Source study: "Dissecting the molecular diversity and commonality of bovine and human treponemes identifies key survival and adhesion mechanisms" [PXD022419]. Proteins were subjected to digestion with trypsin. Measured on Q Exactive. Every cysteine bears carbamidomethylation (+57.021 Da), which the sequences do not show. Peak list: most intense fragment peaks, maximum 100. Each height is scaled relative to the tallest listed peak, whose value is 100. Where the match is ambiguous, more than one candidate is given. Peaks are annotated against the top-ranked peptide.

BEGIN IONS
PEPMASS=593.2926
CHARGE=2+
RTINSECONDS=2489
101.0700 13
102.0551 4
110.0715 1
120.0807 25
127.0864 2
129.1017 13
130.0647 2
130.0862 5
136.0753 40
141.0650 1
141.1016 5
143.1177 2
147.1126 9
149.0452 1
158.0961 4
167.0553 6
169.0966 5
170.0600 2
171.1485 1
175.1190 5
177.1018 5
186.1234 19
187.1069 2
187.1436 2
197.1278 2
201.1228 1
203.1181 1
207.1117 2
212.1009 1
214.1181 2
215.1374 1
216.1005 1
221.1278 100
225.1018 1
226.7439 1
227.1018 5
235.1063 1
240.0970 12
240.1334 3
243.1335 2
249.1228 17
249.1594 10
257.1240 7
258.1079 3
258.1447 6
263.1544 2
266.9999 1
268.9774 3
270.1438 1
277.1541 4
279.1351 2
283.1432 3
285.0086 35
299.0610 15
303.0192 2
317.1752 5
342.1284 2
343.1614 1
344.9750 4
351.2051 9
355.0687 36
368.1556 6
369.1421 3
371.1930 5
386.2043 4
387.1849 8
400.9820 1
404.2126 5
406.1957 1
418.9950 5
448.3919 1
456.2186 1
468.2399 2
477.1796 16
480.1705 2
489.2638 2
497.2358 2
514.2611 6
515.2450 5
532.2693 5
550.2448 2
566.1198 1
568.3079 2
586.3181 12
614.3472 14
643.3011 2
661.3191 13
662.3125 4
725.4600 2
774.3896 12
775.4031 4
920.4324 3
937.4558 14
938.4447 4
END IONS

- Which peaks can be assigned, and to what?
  {"147.1126": "y1", "404.2126": "y3", "532.2693": "y4", "661.3191": "y5", "774.3896": "y6", "937.4558": "y7", "249.1228": "b2", "129.1017": "y1-H2O", "130.0862": "y1-NH3", "258.1447": "y2-H2O", "386.2043": "y3-H2O", "387.1849": "y3-NH3", "514.2611": "y4-H2O", "515.2450": "y4-NH3", "643.3011": "y5-H2O", "920.4324": "y7-NH3", "221.1278": "a2", "215.1374": "internal LE-CO", "240.0970": "internal EQ-H2O", "243.1335": "internal LE", "249.1594": "internal YL-CO", "257.1240": "internal QQ", "258.1079": "internal EQ", "277.1541": "internal YL", "371.1930": "internal LEQ", "406.1957": "internal YLE", "101.0700": "immonium Q", "102.0551": "immonium E", "120.0807": "immonium F", "136.0753": "immonium Y"}

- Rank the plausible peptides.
  TFYLEQQEK, 99%

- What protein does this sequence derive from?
  Glucose-6-phosphate isomerase (pgi, A0AA87TEM5, Treponema medium), residues 115 to 123.

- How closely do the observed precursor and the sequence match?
  theoretical_mz=593.2930; error=-0.6 ppm.

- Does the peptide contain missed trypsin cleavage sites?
  Zero.